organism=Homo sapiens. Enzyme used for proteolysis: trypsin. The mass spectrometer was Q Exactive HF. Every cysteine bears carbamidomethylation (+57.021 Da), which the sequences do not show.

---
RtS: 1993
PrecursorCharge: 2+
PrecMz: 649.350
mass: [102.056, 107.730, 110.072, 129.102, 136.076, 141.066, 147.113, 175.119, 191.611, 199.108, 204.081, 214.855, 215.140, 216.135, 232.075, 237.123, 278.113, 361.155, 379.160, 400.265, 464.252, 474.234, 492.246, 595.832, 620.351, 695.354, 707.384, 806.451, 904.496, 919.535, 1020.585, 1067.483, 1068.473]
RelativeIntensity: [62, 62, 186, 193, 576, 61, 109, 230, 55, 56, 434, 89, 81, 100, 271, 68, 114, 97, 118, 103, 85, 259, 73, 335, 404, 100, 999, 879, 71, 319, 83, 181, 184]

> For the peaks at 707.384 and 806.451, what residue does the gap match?
Here the gap is 99.067, a match for valine (V) with its residue mass of 99.068.

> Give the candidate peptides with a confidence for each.
GGYTLVSGYPKR (99%)

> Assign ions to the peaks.
imm(Y): 136.076
y_1: 175.119
int. TL: 215.140
b_3: 278.113
b_4: 379.160
y_3: 400.265
a_5: 464.252
b_5-H2O: 474.234
b_5: 492.246
y_5: 620.351
y_6: 707.384
y_7: 806.451
y_8: 919.535
y_9: 1020.585

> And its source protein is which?
Hemopexin (HPX, P02790), residues 333 to 344.

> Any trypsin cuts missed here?
Missed after K11; count 1.

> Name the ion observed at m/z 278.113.
m/z 278.113 is b_3: the first 3 residues (GGY), charge 1+.